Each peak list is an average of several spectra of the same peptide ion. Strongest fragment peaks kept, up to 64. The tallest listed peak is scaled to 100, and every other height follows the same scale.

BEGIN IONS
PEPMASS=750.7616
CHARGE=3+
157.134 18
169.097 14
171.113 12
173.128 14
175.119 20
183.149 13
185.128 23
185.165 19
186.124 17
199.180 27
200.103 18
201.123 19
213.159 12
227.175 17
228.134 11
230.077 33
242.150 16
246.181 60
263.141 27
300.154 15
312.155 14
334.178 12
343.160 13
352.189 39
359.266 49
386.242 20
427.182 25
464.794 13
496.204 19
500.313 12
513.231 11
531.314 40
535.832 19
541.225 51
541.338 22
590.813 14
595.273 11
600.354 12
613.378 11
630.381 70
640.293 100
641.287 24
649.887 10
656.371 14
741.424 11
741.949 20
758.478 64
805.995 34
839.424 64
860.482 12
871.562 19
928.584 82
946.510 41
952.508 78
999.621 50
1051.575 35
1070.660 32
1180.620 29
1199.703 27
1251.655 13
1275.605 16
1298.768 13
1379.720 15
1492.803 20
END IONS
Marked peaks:
ion	m/z
y2 +VK	246.181
y3 +I	359.266
y5 +GD	531.314
y6 +V	630.381
y7 +K	758.478
y8 +L	871.562
y9 +G	928.584
y9++	464.794
y10 +A	999.621
y10++	500.313
y11 +A	1070.660
y11++	535.832
y12 +E	1199.703
y12++	600.354
y13 +V	1298.768
y13++	649.887
y15++ +AI	741.949
y16++ +K	805.995
b3 +Q(pyro)SL	312.155
b4 +D	427.182
b5 +N	541.225
b6 +V	640.293
b8 +KA	839.424
b9 +I	952.508
b10 +V	1051.575
b11 +E	1180.620
b11++	590.813
b12 +A	1251.655
b14 +AG	1379.720
b15 +L	1492.803
b17++ +KV	860.482
b19++ +GD	946.510
a5	513.231
int. AI-CO	157.134
int. GL	171.113
int. SL-CO	173.128
int. AI	185.128
int. IV-CO	185.165
int. AAG	200.103
int. SL	201.123
int. IV	213.159
int. DN	230.077
int. AGL	242.150
int. VEA	300.154
int. LDN	343.160
b6 iso1	641.287
Peptide matches:
1. Q(pyro)SLDNVKAIVEAAGLKVGDIVK: 0.99
Modifications: cyclisation to pyroglutamate on Q1
Molecular formula: C100H172N26O32
Monoisotopic mass: 2249.2631 Da
Species: Escherichia coli

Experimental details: The sample material stems from Escherichia coli. Method used for fragmentation: HCD.